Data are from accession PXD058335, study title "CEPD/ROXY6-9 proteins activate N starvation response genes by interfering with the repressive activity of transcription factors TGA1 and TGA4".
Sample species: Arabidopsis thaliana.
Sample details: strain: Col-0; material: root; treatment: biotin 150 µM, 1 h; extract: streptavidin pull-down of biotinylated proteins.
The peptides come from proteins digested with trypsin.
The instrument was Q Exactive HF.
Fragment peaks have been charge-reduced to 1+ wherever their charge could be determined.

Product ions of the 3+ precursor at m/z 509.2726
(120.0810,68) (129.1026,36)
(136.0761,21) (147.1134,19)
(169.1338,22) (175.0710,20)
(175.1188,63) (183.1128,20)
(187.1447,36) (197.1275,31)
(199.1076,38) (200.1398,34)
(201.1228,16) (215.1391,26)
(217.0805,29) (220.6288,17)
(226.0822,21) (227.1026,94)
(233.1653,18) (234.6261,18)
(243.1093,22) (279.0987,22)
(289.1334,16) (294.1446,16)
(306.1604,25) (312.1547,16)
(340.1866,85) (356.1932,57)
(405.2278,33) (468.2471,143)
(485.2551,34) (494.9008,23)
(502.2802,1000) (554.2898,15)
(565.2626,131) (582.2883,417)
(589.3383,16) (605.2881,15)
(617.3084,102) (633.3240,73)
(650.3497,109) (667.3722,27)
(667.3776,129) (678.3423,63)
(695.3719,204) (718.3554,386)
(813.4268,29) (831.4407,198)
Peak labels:
ion	m/z
y1	175.12
y2	306.16
y3	405.23
y4	502.28
y5	617.31
y6	718.36
y7	831.44
b2	227.10
b3	340.19
b4	468.25
b5	582.29
b6	695.37
y2-NH3	289.13
y4-NH3	485.26
y7-H2O	813.43
b5-NH3	565.26
b6-NH3	678.34
a2	199.11
a5	554.29
a6	667.38
internal PV-CO	169.13
internal LT-CO	187.14
internal PV	197.13
internal LT	215.14
internal TD	217.08
internal QN	243.11
internal DPV	312.15
internal IQN	356.19
Best hit: PEIQNILTDPVMR, very strong, 99%
PTMs: none; Molecular formula: C66H112N18O21S; Calculated mass: 1524.7970 Da; Share of listed intensity explained: 85%; Bond coverage: 11 of 12; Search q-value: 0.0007